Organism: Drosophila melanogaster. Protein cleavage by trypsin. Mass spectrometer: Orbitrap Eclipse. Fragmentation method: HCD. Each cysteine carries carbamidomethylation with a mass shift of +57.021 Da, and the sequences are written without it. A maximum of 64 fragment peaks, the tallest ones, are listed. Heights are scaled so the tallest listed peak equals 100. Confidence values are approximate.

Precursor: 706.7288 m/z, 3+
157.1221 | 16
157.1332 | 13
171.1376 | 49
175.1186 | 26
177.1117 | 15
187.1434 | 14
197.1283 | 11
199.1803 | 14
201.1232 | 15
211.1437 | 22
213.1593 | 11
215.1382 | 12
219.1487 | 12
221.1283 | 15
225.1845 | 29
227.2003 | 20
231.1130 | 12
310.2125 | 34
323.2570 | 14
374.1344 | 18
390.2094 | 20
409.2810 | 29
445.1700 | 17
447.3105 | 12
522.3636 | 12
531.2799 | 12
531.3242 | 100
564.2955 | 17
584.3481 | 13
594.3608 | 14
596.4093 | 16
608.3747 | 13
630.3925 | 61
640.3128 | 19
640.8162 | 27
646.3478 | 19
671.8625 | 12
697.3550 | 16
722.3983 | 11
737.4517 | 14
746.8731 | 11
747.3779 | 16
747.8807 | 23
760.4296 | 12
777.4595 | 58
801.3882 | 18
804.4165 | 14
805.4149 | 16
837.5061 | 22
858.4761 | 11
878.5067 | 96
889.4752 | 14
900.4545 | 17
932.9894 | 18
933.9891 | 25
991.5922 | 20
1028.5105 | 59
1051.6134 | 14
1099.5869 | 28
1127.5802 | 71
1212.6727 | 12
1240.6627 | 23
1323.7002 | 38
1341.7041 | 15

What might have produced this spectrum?
(pyro)-QFDASIRVQVLTFVGSLVR
Confidence in the match: 99%

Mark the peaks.
- 175.1186: y1+
- 187.1434: int LT-CO
- 197.1283: int LT-H2O
- 201.1232: int SI
- 213.1593: int VL
- 215.1382: int LT
- 231.1130: a2+
- 374.1344: b3+
- 445.1700: b4+
- 531.3242: y5+
- 564.2955: b10++
- 630.3925: y6+
- 737.4517: y13++
- 760.4296: y7-NH3+
- 777.4595: y7+
- 801.3882: b7+
- 837.5061: y15++
- 878.5067: y8+
- 900.4545: b8+
- 991.5922: y9+
- 1028.5105: b9+
- 1099.5869: a10+
- 1127.5802: b10+
- 1212.6727: a11+
- 1240.6627: b11+
- 1323.7002: b12-H2O+
- 1341.7041: b12+

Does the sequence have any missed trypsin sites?
The missed-cleavage count is 1, with no cut after R7.

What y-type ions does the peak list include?
y1, y5, y6, y7, y8, y9, y13 and y15.

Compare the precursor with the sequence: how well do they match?
The m/z should be 706.7284 in theory, so the error is +0.6 ppm.